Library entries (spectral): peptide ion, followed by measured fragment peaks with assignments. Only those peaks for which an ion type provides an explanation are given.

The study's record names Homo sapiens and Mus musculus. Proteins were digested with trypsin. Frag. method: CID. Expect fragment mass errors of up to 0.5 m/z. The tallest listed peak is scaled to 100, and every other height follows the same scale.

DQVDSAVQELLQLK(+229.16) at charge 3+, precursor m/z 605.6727
244.10 8 b2
343.21 6 b3
365.72 4 y4++
376.35 100 y1
377.34 18 y1 13C
458.21 6 b4
489.44 39 y2
490.44 5 y2 13C
543.41 35 b10++
551.05 13 y7++
590.86 5 b11-H2O++
617.47 28 y3
618.52 12 y3 13C
636.01 4 y9++
654.77 4 b12-H2O++
664.09 47 b12++
715.28 14 b7
720.65 76 b13++
730.43 5 y4
736.83 9 y11++
786.45 17 y12++
972.38 5 b9
1085.49 16 b10
1086.56 8 b10 13C
Probability: 99%

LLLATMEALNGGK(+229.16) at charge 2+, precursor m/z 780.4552
376.35 27 y1
433.28 25 y2
490.39 68 y3
512.23 6 b5
587.26 14 y4-NH3
604.33 100 y4
643.49 16 b6
700.40 11 y5-NH3
717.45 43 y5
754.36 21 b7-H2O
771.42 50 p-H2O++
788.43 27 y6
825.42 22 b8-H2O
843.42 40 b8
917.54 49 y7
938.59 21 b9-H2O
956.55 45 b9
1048.53 21 y8
1070.65 36 b10
1127.59 19 b11
1149.64 18 y9
1184.78 11 b12
Probability: 99%

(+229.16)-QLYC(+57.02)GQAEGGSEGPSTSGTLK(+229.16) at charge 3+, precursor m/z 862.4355
376.35 52 y1
489.43 30 y2
510.35 36 y8++
525.88 17 b7++
538.71 55 y9++
590.35 42 y3
634.31 19 b3
647.39 100 y4 or b10++
716.63 18 y5-H2O
734.39 78 y5
746.50 21 b12-H2O++
774.84 28 b13-H2O++
783.80 23 b13++
835.45 19 y6
961.21 38 b17-H2O++
970.13 17 b17++
979.50 34 b6
980.40 17 b6 13C
1019.66 43 y8
1050.46 24 b7
1058.09 17 y19++
1076.56 24 y9
1179.63 31 b8
1509.77 49 b12
1510.81 22 b12 13C
1566.83 33 b13
Probability: 99%

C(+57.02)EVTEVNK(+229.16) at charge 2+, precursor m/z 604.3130
262.15 4 a2
290.12 15 b2
361.16 5 a3
376.30 16 y1
389.22 32 b3
459.75 5 y6++
472.35 6 y2-H2O
490.28 100 y2
491.35 3 y2 13C
589.42 53 y3
595.40 41 p-H2O++
619.23 14 b5
700.25 13 b6-H2O
701.22 4 b6-H2O 13C
718.36 50 y4
815.42 3 b7-NH3
819.40 56 y5
832.33 12 b7
833.41 3 b7 13C
918.52 20 y6
Probability: 99%